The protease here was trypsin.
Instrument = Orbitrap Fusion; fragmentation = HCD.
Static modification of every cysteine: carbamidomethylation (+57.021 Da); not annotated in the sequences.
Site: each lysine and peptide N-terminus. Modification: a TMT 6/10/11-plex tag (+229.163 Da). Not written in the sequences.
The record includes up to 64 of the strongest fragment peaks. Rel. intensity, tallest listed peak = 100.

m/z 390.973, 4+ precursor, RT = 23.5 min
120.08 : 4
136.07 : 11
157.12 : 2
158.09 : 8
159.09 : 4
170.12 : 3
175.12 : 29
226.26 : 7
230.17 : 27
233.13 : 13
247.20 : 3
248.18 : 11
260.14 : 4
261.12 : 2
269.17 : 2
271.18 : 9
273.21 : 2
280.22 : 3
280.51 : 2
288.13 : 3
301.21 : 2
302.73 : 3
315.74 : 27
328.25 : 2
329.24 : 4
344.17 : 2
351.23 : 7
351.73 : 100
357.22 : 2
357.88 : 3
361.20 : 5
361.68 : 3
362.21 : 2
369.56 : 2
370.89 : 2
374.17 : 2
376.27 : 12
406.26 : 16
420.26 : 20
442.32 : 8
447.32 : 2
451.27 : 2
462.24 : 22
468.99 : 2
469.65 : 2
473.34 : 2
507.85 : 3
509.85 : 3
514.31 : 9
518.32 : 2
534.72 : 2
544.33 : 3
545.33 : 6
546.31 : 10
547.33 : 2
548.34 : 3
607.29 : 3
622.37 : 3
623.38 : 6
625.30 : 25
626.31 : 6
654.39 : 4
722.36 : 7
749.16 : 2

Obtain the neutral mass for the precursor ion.
First m/z − 1.00728, then × 4: 1559.863 Da.

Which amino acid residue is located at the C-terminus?
Arginine, symbol R.

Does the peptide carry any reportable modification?
No, there is none to report.

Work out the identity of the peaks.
[(175.12, "y1 +R"), (361.20, "y2 +W"), (462.24, "y3 +T"), (722.36, "y5 +PY"), (361.68, "y5^2+"), (351.73, "b2^2+ +KD"), (420.26, "b3^2+ +H"), (280.51, "b3^3+"), (158.09, "y1-NH3"), (344.17, "y2-NH3"), (233.13, "int PY-CO"), (260.14, "int TW-CO"), (261.12, "int PY"), (288.13, "int TW"), (136.07, "imm. Y"), (159.09, "imm. W"), (230.17, "cleaved tag")]

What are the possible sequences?
KDHPYTWR (almost certain, 99%)

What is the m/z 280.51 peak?
The signal at m/z 280.51 corresponds to b3^3+, namely the first 3 residues (KDH), charge 3+.

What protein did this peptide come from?
Protein phosphatase methylesterase 1 (PPME1, Q9Y570), residues 281 to 288.